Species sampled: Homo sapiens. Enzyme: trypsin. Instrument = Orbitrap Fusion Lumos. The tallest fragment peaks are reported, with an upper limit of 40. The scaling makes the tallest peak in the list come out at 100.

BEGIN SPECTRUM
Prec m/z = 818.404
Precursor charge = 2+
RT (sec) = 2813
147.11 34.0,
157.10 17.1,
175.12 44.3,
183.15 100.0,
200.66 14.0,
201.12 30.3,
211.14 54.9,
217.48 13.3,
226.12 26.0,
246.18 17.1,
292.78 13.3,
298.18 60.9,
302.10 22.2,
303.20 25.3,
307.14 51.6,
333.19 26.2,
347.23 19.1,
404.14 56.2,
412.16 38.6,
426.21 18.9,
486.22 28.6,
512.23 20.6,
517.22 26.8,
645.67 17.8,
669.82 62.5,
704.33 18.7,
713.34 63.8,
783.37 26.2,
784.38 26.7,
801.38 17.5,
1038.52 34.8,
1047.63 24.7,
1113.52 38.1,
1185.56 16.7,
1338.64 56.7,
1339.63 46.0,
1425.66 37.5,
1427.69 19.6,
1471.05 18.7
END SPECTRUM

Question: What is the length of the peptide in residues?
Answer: Residues: 14.

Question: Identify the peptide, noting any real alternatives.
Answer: PISPQSDKFC[+57.0215]ETVK
Confidence in the match: near certain, 99%

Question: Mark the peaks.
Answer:
147.11 → y1
246.18 → y2
347.23 → y3
783.37 → y6
1113.52 → y9
1338.64 → y11
669.82 → y11^2
1425.66 → y12
713.34 → y12^2
211.14 → b2
298.18 → b3
704.33 → y12-H2O^2
183.15 → a2
201.12 → IS internal
226.12 → PQ internal
784.38 → y6 iso1

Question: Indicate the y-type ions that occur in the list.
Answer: y1, y2, y3, y6, y9, y11 and y12.

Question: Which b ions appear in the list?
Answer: b2 and b3.

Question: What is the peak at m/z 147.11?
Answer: You are looking at y1 at m/z 147.11, which corresponds to the last residue (K), charge 1+.